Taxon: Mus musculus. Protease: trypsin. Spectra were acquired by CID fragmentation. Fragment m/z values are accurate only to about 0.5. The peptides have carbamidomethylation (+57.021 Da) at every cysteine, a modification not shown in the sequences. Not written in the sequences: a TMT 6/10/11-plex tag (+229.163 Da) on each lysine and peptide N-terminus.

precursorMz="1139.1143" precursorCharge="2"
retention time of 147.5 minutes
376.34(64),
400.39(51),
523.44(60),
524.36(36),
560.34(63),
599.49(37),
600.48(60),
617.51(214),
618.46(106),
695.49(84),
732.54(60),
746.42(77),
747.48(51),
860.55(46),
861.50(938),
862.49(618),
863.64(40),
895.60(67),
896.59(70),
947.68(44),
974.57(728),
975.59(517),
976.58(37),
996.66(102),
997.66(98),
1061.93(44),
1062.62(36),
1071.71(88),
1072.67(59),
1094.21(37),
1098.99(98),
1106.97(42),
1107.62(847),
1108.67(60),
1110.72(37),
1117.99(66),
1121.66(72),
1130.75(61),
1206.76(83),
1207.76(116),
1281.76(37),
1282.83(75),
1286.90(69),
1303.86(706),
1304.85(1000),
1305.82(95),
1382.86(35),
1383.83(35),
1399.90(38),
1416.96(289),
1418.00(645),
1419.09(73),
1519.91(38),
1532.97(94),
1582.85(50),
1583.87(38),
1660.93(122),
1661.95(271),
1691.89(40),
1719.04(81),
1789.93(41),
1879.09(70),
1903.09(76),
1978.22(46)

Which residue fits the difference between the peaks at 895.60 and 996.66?
For a gap of 101.06, the match is threonine (T), with residue mass 101.05.

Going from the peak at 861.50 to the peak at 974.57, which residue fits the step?
The gap is 113.07, which matches leucine or isoleucine (L/I), residue mass 113.08.

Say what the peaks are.
y(1) +K at 376.34; y(4) +DQL at 732.54; y(5) +Y at 895.60; y(6) +T at 996.66; y(8) +PL at 1206.76; y(9) +P at 1303.86; y(10) +L at 1416.96; b(2) +AV at 400.39; b(3) +C at 560.34; b(5) +GE at 746.42; b(6) +D at 861.50; b(7) +L at 974.57; b(8) +P at 1071.71; b(10) +PL at 1281.76; b(11) +T at 1382.86; y(3)-17 at 600.48; y(9)-17 at 1286.90; y(10)-17 at 1399.90; y(3) or b(4) at 617.51; b(13) or y(12) at 1660.93; b(6) isotope at 862.49; b(7) isotope at 975.59; b(8) isotope at 1072.67; b(11) isotope at 1383.83

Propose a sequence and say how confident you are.
- AVCGEDLPPLTYDQLK, probability 0.99

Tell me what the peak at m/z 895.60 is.
The ion y(5) gives the peak at m/z 895.60; it corresponds to the last 5 residues (YDQLK), charge 1+.

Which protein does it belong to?
Lanosterol 14-alpha demethylase (Cyp51a1, Q8K0C4), residues 343 to 358.

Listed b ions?
b2, b3, b5, b6, b7, b8, b10 and b11.